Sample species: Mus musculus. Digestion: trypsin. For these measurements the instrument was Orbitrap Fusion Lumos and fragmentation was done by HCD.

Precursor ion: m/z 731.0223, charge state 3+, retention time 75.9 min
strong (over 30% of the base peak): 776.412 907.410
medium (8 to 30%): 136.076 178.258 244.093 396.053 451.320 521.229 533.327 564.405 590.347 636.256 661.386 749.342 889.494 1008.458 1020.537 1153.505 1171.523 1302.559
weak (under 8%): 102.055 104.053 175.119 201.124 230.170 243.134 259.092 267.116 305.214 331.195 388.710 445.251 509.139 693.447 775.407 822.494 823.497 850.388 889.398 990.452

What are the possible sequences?
[+304.2071]-K[+100.0160]GADIMYTGTLDC[+57.0215]WR (highly likely, 90%)

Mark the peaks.
104.053 → M immonium
136.076 → Y immonium
175.119 → y1
244.093 → int(GAD)
305.214 → whole tag
331.195 → b3++
388.710 → b4++
445.251 → b5++
521.229 → y3
533.327 → b1
590.347 → b2
636.256 → y4
661.386 → b3
749.342 → y5
776.412 → b4
850.388 → y6
889.398 → y7-H2O
889.494 → b5
907.410 → y7
990.452 → y8-H2O
1008.458 → y8
1020.537 → b6
1153.505 → y9-H2O
1171.523 → y9
1302.559 → y10

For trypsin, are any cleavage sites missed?
Count: 0.

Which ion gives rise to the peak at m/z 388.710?
The annotation at m/z 388.710 is b4++, which stands for the first 4 residues (KGAD), charge 2+.